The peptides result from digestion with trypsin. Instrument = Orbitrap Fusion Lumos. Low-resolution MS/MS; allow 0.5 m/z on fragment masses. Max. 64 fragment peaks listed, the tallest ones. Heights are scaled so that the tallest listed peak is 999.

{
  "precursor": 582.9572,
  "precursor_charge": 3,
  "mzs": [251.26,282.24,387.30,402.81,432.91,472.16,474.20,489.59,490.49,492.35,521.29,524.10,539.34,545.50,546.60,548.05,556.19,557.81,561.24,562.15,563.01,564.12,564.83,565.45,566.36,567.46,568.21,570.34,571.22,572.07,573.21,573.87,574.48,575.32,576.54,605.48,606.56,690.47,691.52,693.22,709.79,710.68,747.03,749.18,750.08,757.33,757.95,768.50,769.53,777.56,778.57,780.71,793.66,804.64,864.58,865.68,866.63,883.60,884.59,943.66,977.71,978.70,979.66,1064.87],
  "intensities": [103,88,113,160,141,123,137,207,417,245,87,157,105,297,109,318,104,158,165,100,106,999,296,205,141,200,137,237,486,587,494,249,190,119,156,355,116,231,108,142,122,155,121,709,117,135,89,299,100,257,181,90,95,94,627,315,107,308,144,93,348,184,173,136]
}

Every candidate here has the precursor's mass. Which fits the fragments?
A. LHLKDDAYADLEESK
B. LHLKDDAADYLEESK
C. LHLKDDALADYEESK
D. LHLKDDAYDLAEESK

(B)
How many b and y ions match? 9 for A, 15 for B, 10 for C and 9 for D.

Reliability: 99%
Fragment assignments: {"y4": 492.35, "y5": 605.48, "y6": 768.50, "y7": 883.60, "y10^2": 571.22, "y13^2": 749.18, "b2": 251.26, "b8": 864.58, "b8^2": 432.91, "b9^2": 490.49, "b10^2": 572.07, "b12^2": 693.22, "y5 iso1": 606.56, "y6 iso1": 769.53, "b8 iso1": 865.68, "y7 iso1": 884.59}